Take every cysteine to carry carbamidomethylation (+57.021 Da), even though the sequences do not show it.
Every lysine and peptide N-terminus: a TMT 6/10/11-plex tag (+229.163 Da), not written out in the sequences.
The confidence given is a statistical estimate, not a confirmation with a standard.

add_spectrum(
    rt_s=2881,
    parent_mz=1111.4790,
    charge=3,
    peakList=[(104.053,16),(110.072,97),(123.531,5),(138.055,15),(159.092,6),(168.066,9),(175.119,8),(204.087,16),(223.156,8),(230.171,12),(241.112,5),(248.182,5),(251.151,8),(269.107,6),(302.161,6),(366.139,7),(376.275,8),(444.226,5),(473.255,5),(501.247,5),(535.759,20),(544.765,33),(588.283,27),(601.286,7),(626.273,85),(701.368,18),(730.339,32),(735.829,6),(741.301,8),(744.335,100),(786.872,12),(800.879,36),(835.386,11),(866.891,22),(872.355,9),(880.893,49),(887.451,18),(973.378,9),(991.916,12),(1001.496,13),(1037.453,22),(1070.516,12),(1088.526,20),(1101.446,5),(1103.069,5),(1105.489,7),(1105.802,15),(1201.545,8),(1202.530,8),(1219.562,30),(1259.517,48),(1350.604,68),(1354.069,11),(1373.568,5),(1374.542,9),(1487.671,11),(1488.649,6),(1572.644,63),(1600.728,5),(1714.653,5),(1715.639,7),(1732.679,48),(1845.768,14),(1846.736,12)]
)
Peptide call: NEDLWNSMMHICPTDGTQTMDGFCSR [almost certain]
PTMs: only the fixed ones
Molecular formula: C134[13C]4H211N38[15N]O47S5
Calculated mass: 3331.4028 Da
Explained intensity: 79%
Backbone bonds with an ion: 18 of 25
Species: Rattus norvegicus
Precursor neutral mass: 3331.415 Da
Explained peaks:
104.053	immonium M
110.072	immonium H
159.092	immonium W
175.119	y1
223.156	internal-HI-CO
230.171	tag ion
241.112	internal-MH-CO
251.151	internal-HI
269.107	internal-MH
473.255	b2
501.247	internal-LWNS
588.283	b3
626.273	y5
701.368	b4
735.829	b10-NH3++
741.301	y6
744.335	b10++
800.879	b11++
880.893	b12++
887.451	b5
973.378	y8
991.916	y17++
1001.496	b6
1037.453	b15++
1070.516	b7-H2O
1088.526	b7
1101.446	y9
1105.802	precursor-NH3+++
1201.545	b8-H2O
1202.530	b8-NH3
1219.562	b8
1259.517	y11
1350.604	b9
1354.069	b21++
1374.542	y12
1487.671	b10
1572.644	y14
1714.653	y15-H2O
1715.639	y15-NH3
1732.679	y15
1845.768	y16

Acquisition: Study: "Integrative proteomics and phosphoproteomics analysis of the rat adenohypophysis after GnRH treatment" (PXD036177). This sample is of Rattus norvegicus origin. Conditions of this sample: material: adenohypophysis; multiplexed conditions: negative control and GnRH (gonadorelin) treated. Digestion: trypsin. Data were collected with HCD fragmentation on Q Exactive HF.